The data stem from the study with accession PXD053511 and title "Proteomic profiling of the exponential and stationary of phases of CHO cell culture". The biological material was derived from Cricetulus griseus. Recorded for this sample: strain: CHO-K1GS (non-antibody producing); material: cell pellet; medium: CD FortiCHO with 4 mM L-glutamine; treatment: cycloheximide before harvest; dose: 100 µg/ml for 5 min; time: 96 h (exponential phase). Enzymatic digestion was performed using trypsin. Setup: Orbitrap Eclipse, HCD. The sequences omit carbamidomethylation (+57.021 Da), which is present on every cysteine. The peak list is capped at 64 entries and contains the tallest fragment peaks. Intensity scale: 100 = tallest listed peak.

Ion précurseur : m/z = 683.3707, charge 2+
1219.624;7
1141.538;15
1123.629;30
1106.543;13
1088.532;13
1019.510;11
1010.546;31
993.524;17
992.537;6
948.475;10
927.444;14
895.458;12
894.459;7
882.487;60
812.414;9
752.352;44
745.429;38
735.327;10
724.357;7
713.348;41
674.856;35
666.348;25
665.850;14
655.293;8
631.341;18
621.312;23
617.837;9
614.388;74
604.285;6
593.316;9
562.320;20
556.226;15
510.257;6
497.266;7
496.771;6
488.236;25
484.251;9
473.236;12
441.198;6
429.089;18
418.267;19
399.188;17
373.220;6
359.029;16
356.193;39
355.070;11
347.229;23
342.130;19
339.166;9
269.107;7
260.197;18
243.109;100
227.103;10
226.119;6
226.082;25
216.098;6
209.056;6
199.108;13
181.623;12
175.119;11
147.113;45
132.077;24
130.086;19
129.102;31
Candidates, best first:
  NQLQHMPVASIK (almost certain)
Theoretical neutral mass: 1364.7235 Da
Matched intensity: 68%
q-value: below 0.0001
Precursor neutral mass: 1364.727 Da
Assigned peaks: 129.10 [y1-H2O], 130.09 [y1-NH3], 147.11 [y1], 226.08 [b2-NH3], 243.11 [b2], 260.20 [y2], 269.11 [int. HM], 339.17 [b3-NH3], 347.23 [y3], 356.19 [b3], 373.22 [y7++], 418.27 [y4], 484.25 [b4], 496.77 [y9-H2O++], 497.27 [y9-NH3++], 510.26 [b9++], 562.32 [y10++], 593.32 [a5], 604.29 [b5-NH3], 614.39 [y6], 617.84 [y11-NH3++], 621.31 [b5], 674.86 [parent-NH3++], 724.36 [a6], 735.33 [b6-NH3], 745.43 [y7], 752.35 [b6], 882.49 [y8], 948.48 [b8], 992.54 [y9-H2O], 993.52 [y9-NH3], 1010.55 [y9], 1019.51 [b9], 1088.53 [b10-H2O], 1106.54 [b10], 1123.63 [y10], 1219.62 [b11]